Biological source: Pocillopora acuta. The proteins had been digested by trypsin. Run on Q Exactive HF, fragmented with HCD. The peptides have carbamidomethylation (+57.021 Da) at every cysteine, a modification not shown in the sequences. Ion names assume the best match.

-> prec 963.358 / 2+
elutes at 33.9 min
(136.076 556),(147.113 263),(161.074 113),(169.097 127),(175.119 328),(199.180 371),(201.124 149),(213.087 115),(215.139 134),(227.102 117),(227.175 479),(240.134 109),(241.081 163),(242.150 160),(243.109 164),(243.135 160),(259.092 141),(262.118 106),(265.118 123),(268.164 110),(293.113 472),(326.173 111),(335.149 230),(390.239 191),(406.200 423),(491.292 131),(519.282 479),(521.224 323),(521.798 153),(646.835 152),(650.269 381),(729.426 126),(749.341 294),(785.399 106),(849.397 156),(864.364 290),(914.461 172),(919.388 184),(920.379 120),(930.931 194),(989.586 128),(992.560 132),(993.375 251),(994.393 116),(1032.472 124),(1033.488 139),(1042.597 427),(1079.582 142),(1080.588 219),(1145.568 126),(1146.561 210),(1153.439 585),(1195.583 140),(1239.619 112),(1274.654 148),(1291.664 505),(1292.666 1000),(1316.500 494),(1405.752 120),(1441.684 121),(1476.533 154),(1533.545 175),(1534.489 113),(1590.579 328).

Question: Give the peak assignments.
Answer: 136.076 (imm(Y)); 161.074 (a2); 175.119 (y1); 262.118 (int(FGG)); 335.149 (y2); 521.224 (y3); 650.269 (y4); 749.341 (y5); 864.364 (y6); 1153.439 (y8); 1316.500 (y9); 1476.533 (y10); 1533.545 (y11); 1590.579 (y12)

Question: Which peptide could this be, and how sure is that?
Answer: GMFGGCYCEDVEWCR
Reliability: high
Could also be: none found
Probable second peptide in the scan: IIYELPDSPDGNHVLLK [z=2] - 147.113 (y1); 227.175 (b2); 390.239 (b3); 519.282 (b4); 1079.582 (y10); 1291.664 (y12)